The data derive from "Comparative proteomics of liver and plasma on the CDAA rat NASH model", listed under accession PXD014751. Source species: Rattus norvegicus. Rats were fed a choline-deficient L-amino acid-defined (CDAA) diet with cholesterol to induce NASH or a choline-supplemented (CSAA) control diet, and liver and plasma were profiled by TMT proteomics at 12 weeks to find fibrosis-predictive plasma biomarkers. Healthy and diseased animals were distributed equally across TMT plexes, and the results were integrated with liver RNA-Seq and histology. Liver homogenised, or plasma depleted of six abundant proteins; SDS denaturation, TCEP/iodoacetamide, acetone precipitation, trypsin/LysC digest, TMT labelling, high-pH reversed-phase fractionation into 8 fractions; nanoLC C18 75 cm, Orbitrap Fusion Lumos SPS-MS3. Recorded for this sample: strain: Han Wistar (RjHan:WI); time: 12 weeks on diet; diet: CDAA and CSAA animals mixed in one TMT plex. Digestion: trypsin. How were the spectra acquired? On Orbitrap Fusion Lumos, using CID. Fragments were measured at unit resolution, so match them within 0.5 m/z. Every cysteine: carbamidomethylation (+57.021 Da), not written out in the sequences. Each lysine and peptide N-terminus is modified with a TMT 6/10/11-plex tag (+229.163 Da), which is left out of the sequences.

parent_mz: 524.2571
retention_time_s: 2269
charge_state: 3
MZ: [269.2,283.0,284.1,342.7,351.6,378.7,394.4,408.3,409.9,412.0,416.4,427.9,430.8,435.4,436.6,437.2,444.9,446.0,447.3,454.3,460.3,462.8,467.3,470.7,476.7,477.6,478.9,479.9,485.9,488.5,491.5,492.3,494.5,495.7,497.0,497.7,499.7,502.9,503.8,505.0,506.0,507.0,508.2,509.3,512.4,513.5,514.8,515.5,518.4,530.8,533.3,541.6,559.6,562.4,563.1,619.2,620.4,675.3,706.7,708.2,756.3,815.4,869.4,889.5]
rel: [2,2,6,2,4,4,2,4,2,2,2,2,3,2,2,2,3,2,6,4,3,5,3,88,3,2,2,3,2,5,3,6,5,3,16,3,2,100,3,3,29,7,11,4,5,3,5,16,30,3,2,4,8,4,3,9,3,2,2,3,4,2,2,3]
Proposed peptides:
1. SHTM[+15.9949]LHGDGTNR [firm, 98%]
Calculated mass: 1569.7521 Da | Precursor error: -1.7 ppm | Explained intensity: 10% | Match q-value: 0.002 | Protein match: Carnitine O-palmitoyltransferase 2, mitochondrial (Cpt2, P18886) | Residues whose order the peaks leave open: S1-H2, T3-M4, H6-D8, G9-R12
Identified fragments: 447.3: y4+, 454.3: b2+, 518.4: precursor-H2O+++, 756.3: y7+, 815.4: b5+, 869.4: y8+